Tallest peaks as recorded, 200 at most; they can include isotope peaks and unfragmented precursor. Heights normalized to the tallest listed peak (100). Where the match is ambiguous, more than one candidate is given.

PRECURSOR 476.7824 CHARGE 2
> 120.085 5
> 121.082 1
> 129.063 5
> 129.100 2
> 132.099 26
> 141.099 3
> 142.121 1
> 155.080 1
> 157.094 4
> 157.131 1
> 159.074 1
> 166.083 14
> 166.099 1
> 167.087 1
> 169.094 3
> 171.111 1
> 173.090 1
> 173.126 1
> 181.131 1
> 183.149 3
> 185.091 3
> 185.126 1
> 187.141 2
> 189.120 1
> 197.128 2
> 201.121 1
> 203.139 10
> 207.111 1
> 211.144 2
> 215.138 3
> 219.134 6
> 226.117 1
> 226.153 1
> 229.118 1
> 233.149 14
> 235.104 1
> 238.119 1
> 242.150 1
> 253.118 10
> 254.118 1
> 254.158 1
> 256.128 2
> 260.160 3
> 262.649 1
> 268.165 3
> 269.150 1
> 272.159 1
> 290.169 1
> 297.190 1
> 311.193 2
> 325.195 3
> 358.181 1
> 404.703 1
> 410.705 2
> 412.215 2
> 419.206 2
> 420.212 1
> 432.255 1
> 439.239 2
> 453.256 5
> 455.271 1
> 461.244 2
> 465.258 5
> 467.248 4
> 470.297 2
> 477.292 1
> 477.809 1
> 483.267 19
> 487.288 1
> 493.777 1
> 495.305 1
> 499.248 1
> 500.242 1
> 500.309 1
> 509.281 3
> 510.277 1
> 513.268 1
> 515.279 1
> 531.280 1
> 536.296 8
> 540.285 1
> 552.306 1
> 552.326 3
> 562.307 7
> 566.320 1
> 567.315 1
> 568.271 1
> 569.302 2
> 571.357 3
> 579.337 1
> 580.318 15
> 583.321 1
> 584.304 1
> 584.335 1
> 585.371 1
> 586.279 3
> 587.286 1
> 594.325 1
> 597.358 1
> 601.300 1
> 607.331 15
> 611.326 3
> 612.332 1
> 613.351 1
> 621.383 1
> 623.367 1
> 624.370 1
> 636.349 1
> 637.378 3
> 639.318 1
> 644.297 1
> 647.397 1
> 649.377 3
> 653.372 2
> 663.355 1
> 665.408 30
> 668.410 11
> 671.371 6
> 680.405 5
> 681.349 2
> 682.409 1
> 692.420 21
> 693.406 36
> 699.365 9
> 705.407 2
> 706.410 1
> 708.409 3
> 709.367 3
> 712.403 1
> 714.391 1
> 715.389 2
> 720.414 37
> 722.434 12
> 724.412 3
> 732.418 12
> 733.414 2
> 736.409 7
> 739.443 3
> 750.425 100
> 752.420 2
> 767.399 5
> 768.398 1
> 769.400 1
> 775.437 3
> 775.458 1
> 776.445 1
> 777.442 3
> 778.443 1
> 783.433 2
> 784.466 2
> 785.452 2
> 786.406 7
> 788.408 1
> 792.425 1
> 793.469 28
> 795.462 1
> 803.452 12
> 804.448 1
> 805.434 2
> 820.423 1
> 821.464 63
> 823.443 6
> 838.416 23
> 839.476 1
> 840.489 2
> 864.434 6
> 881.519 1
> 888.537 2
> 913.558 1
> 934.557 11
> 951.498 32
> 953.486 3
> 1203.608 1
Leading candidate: RPAGTPIGAL (confidence 99%)
Mods: none
Calculated mass: 951.5502 Da
Mass error: +0.1 ppm
Matched intensity: 48%
Backbone bonds with an ion: 7 of 9
Protein: Structural maintenance of chromosomes flexible hinge domain-containing protein 1 (SMCHD1, A6NHR9)
Protein positions: 709-718
Organism: Homo sapiens
Precursor neutral mass: 951.550 Da
Residues whose order the peaks leave open: R1-P2, G4-T5
Peak identities: b8 (750.425); b9 (821.464); b7 (693.406); a7 (665.408); a9 (793.469); y1 (132.099); b5 (483.267); b6 (580.318); b9-H2O (803.452); b8-H2O (732.418); a8 (722.434); y2 (203.139); b6-H2O (562.307); b5-H2O (465.258); int(PI-CO) (183.149); int(PIG) (268.165); a6 (552.326); y3 (260.160); b3 (325.195); y5 (470.297); int(PI) (211.144); b2 (254.158); a5 (455.271); y3-H2O (242.150); int(PAG) (226.117); int(IG) (171.111)
Likely interfering peptide: SPAKDSLSF, 2+, precursor 476.24. Ions: b2 (185.091); y2 (253.118); b3 (256.128); b5 (499.248); b6 (586.279); b7 (699.365)

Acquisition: Sample organism: Homo sapiens. The study identifies influenza B virus peptides presented by HLA-B*07:02, -B*08:01 and -B*35:01, using C1R B-lymphoblastoid cells transfected with each allele, infected with influenza B or left uninfected, and profiling HLA class I immunopeptidomes. This deposit holds the uninfected C1R.B*07:02 and C1R.B*35:01 samples, each split into 9 peptide fraction pools. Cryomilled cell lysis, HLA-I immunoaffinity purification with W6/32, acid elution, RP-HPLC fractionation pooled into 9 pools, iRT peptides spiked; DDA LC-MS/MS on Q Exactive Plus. Recorded for this sample: strain: C1R.B*07:02; material: B-lymphoblastoid cells; genotype: transfected with HLA-B*07:02; treatment: uninfected; extract: HLA class I peptides immunopurified with W6/32 antibody; fraction: pool 6. A protease was not used on the sample before the peptides were measured.